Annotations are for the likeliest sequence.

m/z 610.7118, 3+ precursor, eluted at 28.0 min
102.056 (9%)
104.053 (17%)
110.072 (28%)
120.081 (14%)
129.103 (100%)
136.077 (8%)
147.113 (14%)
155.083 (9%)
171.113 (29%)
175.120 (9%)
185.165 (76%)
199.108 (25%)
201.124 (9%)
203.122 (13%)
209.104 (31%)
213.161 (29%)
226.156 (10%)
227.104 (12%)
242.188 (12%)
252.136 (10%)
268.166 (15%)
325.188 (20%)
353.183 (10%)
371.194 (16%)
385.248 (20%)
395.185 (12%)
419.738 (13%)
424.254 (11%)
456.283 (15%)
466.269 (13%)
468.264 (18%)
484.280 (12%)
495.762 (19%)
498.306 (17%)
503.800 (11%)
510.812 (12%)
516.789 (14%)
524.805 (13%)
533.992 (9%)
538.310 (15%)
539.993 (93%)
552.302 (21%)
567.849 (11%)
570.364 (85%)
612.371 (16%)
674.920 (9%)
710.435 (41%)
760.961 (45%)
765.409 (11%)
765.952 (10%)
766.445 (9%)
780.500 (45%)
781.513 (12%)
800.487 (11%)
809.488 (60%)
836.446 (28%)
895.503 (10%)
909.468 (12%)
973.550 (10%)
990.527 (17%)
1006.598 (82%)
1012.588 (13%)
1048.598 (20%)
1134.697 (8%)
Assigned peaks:
102.056,E immonium
129.103,y1-H2O
147.113,y1
185.165,a2
213.161,b2
325.188,int(PLN)
371.194,int(PTAT)
424.254,int(PLNV)
456.283,y4-NH3
484.280,int(PTATL)
503.800,y9^2
539.993,y15^3
567.849,y10^2
570.364,y5
612.371,int(PTATLK)
674.920,y12^2
710.435,y13^2
760.961,y14^2
780.500,y7
800.487,y15-H2O^2
809.488,y15^2
1006.598,y9
1134.697,y10
Ranking:
1. LVPTATLKPEPIPLNVK (confident)
Formula: C86H148N20O23 | Monoisotopic mass: 1829.1026 Da | From protein: endopeptidase La (SAMN02745219_03050, A0A1M6L4L8) | Location: 411-427 | Neutral mass: 1829.114 Da | Order not fixed by the main ion series: L1-V2, T6-L7, P9-E10, P11-I12, P13-V16

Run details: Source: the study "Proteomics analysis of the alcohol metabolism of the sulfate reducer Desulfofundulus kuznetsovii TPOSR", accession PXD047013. This one is from Desulfofundulus sp. TPOSR. Conditions of this sample: strain: TPOSR (DSM 110707); genome: GCF_011393055.1; material: cells; treatment: lactate (20 mM) as electron donor; time: mid-exponential phase. The peptides result from digestion with trypsin. Instrument = Orbitrap Exploris 480; fragmentation = HCD.